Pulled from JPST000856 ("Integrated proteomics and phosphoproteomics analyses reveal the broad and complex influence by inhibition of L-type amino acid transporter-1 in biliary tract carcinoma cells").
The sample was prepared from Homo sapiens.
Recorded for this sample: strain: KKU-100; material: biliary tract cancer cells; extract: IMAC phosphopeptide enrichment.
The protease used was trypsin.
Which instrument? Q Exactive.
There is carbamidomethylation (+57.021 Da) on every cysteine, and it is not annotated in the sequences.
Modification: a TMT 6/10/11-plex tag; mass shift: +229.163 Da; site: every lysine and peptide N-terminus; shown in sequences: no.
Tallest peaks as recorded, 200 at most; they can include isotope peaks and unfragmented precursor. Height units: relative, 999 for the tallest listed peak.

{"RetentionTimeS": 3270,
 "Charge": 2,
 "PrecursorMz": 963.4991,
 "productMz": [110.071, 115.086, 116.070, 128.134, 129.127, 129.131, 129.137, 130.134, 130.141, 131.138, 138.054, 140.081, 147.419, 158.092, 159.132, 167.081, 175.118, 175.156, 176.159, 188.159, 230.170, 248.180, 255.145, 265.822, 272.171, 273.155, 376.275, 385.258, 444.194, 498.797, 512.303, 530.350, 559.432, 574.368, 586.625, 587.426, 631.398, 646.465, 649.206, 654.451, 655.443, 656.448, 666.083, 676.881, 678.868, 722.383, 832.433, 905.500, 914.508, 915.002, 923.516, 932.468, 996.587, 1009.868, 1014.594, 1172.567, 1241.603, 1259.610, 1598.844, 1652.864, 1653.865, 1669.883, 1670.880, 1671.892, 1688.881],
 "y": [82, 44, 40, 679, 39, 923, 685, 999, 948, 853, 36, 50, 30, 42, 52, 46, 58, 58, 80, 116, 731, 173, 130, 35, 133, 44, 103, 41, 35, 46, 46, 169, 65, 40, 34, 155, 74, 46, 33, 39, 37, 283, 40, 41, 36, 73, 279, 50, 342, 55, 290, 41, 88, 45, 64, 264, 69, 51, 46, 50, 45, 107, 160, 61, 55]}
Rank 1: KS[Phospho]PGADVTCSLPR (0.99)
Modified residues: phosphorylation on S2; Calculated monoisotopic mass: 1924.9847 Da; Precursor error: -0.6 ppm; Matched intensity: 75%; Cleavages seen: 6 of 12; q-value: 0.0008; Source protein: Autophagy-related protein 2 homolog B (ATG2B, Q96BY7); Measured neutral mass: 1924.984 Da
Annotated peaks: tag reporter at 128.134 | tag reporter at 129.127 | tag reporter at 129.131 | tag reporter at 129.137 | tag reporter at 130.134 | tag reporter at 130.141 | tag reporter at 131.138 | y(1)-NH3 at 158.092 | y(1) at 175.118 | intact tag at 230.170 | y(2)-NH3 at 255.145 | y(2) at 272.171 | y(3) at 385.258 | b(6)-H3PO4++ at 498.797 | a(1) at 559.432 | b(1) at 587.426 | b(2)-H3PO4 at 656.448 | b(9)-H3PO4++ at 678.868 | b(10)-H3PO4++ at 722.383 | y(7) at 832.433 | parent-H3PO4++ at 914.508 | parent-H3PO4++ isotope at 915.002 | b(6)-H3PO4 at 996.587 | y(11) at 1172.567 | y(12)-H3PO4 at 1241.603